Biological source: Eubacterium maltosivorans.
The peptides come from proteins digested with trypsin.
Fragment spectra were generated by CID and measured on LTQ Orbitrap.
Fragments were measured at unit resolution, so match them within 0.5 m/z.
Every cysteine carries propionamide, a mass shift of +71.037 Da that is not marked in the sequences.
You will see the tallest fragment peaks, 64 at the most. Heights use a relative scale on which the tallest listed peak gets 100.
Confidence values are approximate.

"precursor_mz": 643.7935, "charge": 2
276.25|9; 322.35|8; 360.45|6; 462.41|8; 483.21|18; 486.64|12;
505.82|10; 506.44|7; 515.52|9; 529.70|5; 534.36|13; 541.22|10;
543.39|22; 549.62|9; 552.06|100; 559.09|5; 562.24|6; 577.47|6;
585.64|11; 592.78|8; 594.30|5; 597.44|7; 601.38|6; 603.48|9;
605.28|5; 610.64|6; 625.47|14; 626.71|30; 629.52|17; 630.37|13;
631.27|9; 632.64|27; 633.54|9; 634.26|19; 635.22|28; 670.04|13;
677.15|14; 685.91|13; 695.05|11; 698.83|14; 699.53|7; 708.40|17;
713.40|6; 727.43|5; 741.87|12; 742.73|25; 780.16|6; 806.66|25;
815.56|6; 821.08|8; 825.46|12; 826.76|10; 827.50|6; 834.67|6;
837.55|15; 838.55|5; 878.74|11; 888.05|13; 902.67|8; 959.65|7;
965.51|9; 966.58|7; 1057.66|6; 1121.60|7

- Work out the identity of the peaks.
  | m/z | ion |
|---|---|
| 276.25 | y2 |
| 322.35 | b3 |
| 462.41 | y4 |
| 483.21 | y8++ |
| 552.06 | y9++ |
| 562.24 | b5-NH3 |
| 577.47 | y5 |
| 708.40 | y6 |
| 825.46 | b7 |
| 837.55 | y7 |
| 838.55 | y7 isotope |
| 965.51 | y8 |
| 966.58 | y8 isotope |

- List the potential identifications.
  LAHQEMDGETR (0.99)

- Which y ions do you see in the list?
  y2, y4, y5, y6, y7, y8 and y9.

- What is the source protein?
  tryptophan synthase (CPZ25_019830, A0A4P9CFC6), residues 55 to 65.

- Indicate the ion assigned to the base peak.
  m/z 552.06 = y9++; the last 9 residues (HQEMDGETR), charge 2+.